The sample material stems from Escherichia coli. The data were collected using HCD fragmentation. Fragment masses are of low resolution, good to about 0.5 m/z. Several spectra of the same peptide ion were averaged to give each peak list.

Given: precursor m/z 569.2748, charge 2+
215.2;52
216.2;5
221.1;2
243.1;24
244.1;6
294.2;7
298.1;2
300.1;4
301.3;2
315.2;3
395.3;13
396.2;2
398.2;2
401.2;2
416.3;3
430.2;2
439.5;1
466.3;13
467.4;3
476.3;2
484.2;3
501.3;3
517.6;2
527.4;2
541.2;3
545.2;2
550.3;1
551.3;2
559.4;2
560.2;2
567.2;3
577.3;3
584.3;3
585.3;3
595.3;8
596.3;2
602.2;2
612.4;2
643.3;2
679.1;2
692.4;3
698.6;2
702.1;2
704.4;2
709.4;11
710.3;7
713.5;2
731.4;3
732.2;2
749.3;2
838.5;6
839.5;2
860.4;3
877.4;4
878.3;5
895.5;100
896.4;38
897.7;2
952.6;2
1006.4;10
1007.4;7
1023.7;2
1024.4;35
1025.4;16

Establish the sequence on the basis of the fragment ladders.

The precursor is at m/z 569.2748, its charge is 2+, and its neutral mass is 1136.535 Da.

y-ion ladder, read starting at the C-terminus, from H2O plus a proton (19.018):
y2 294.2: +275.2 = maybe F + K/Q, or K/Q + M(+15.99); order not shown
y3 395.3: +101.1 = T
y4 466.3: +71.0 = A
y5 595.3: +129.0 = E
y6 709.4: +114.1 = N
y7 838.5: +129.1 = E
y8 895.5: +57.0 = G
y9 1024.4: +128.9 = E
From the end of the y ladder to the whole peptide (MH+): 113.1 = L/I

b ions in order from the N-terminus, measured from a proton (1.007):
b2 243.1: +242.1 = maybe E + L/I, or K/Q + N; order not shown
b3 300.1: +57.0 = G

The steps fix LEGENEAT(275.2 Da), where a mass stands for residues that they leave open. Mass does not tell L from I, so L stands for either.

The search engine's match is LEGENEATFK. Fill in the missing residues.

275.2 = FK (calculated 275.163)
Peptide mass: 1136.535 Da (calculated).

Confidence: confident
Ions assigned: 294.2 (y_2), 395.3 (y_3), 466.3 (y_4), 595.3 (y_5), 709.4 (y_6), 838.5 (y_7), 895.5 (y_8), 1024.4 (y_9), 243.1 (b_2), 300.1 (b_3), 577.3 (y_5-H2O), 692.4 (y_6-NH3), 877.4 (y_8-H2O), 878.3 (y_8-NH3), 1006.4 (y_9-H2O), 215.2 (a_2), 401.2 (a_4), 396.2 (y_3+i), 467.4 (y_4+i), 596.3 (y_5+i), 839.5 (y_7+i), 896.4 (y_8+i), 1025.4 (y_9+i)